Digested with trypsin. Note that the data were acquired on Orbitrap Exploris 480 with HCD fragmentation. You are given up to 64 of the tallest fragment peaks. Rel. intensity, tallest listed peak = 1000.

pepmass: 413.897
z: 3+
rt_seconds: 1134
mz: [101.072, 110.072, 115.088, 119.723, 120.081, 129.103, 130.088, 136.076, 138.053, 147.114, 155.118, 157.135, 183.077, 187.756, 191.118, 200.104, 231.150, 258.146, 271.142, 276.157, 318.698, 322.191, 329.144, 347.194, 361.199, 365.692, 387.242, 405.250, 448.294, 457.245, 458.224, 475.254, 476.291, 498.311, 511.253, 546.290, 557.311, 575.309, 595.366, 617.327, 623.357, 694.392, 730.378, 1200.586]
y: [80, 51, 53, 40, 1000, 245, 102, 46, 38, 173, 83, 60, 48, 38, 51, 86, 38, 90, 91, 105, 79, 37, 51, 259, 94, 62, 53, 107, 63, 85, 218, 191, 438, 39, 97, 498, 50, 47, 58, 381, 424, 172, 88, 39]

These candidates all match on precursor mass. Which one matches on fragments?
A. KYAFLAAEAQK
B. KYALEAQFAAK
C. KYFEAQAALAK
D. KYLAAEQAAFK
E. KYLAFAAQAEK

KYLAFAAQAEK, listed as E.

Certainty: 99%
Assignments:
mz,ion
120.081,Imm-F
546.290,y5+
476.291,b4+
623.357,b5+
617.327,y6+
347.194,y3+
129.103,y1-H2O+
458.224,y4-NH3+
475.254,y4+
147.114,y1+
694.392,b6+
405.250,b3+
276.157,y2+
130.088,y1-NH3+
271.142,int AAQ
258.146,y2-H2O+
200.104,int AQ
457.245,y4-H2O+
101.072,Imm-Q
448.294,a4+
595.366,a5+
387.242,b3-H2O+
329.144,int QAE
136.076,Imm-Y